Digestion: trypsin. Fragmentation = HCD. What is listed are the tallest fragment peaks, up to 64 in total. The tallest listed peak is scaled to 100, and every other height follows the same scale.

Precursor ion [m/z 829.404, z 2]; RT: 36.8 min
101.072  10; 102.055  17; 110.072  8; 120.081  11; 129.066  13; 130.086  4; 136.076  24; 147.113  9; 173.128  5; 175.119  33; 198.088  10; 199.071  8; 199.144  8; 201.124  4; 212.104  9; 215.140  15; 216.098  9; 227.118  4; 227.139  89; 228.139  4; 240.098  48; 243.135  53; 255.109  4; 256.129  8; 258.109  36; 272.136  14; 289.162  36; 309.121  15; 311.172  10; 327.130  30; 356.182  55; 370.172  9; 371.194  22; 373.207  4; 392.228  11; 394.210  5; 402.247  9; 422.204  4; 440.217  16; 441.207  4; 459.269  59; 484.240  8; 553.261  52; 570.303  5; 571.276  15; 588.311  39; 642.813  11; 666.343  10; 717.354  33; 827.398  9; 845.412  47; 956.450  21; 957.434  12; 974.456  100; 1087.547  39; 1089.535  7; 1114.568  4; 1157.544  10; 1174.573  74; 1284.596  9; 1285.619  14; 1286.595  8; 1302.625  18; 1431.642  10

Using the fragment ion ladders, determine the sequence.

Precursor (2+) at m/z 829.404: neutral mass 1656.793 Da.

In the y series, reading runs from the C-terminus and begins at water plus a proton (19.018):
y1 175.119: +156.101 = R
y2 289.162: +114.043 = N
y3 402.247: +113.085 = L/I
y4 459.269: +57.022 = G
y5 588.311: +129.042 = E
y6 717.354: +129.043 = E
y7 845.412: +128.058 = Q
y8 974.456: +129.044 = E
y9 1087.547: +113.091 = L/I
y10 1174.573: +87.026 = S
y11 1302.625: +128.052 = Q
From the end of the y ladder to the whole peptide (MH+): 355.18 = an open gap

b ladder as read from the N-terminus, with a proton (1.007) as the base:
b ion 227.139: +226.132 = an open gap
b ion 356.182: +129.043 = E
b ion 484.240: +128.058 = Q
b ion 571.276: +87.036 = S

Together the steps give <226.132>EQSLEQEEGLNR, with each open stretch written as its mass. Any L could be I.

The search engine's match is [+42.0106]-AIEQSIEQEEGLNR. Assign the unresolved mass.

[+42.0106]-AI accounts for the 226.132 gap (calc. 226.132).
The whole peptide comes to 1656.795 Da, against 1656.793 measured.

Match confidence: 99%
Assignments: 101.072 immonium Q | 102.055 immonium E | 173.128 int. SI-CO | 175.119 y1+ | 198.088 int. QS-H2O | 199.144 a2+ | 201.124 int. SI | 215.140 int. IE-CO | 216.098 int. QS | 227.139 b2+ | 240.098 int. EQ-H2O | 243.135 int. IE | 258.109 int. EQ | 272.136 y2-NH3+ | 289.162 y2+ | 356.182 b3+ | 371.194 int. IEQ | 402.247 y3+ | 459.269 y4+ | 484.240 b4+ | 553.261 b5-H2O+ | 570.303 y5-H2O+ | 571.276 b5+ | 588.311 y5+ | 642.813 y11-H2O++ | 666.343 b6-H2O+ | 717.354 y6+ | 827.398 y7-H2O+ | 845.412 y7+ | 956.450 y8-H2O+ | 957.434 y8-NH3+ | 974.456 y8+ | 1087.547 y9+ | 1157.544 y10-NH3+ | 1174.573 y10+ | 1302.625 y11+